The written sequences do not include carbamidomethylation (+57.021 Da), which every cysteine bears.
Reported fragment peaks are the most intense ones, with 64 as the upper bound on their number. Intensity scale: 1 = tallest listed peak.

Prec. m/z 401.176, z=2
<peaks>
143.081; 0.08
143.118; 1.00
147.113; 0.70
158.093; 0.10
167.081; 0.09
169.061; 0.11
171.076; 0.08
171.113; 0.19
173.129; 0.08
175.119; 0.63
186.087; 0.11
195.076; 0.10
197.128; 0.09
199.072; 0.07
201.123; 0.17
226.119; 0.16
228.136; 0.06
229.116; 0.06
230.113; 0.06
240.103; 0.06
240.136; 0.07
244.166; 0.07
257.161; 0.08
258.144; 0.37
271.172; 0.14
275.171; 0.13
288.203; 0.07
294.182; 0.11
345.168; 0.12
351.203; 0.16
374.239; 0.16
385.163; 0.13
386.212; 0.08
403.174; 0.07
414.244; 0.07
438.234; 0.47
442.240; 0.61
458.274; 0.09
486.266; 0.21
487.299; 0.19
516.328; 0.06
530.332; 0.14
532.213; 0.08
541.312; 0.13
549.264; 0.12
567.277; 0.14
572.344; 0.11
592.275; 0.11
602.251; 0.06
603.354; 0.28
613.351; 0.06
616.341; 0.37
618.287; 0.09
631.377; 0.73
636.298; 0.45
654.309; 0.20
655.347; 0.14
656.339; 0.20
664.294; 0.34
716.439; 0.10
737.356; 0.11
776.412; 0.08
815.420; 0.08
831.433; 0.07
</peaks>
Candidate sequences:
1. M(+15.99)SESGFK | very high, 99%
Modifications: oxidation on M1
Elemental formula: C33H52N8O13S
Cleavages seen: 6 of 6
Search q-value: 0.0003
From protein: Fibronectin (FN1, P02751)
Residues: 2315-2321
Assigned peaks: 147.113 y1, 438.234 y4, 636.298 y6-H2O, 654.309 y6, 351.203 y3, 567.277 y5, 549.264 y5-H2O, 294.182 y2, 171.076 b2-CH4SO

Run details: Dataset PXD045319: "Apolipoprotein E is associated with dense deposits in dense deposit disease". Organism of origin: Homo sapiens. Sample conditions: material: laser-microdissected glomeruli (FFPE kidney biopsy); clinical group: C3 glomerulonephritis. Digestion was done with trypsin.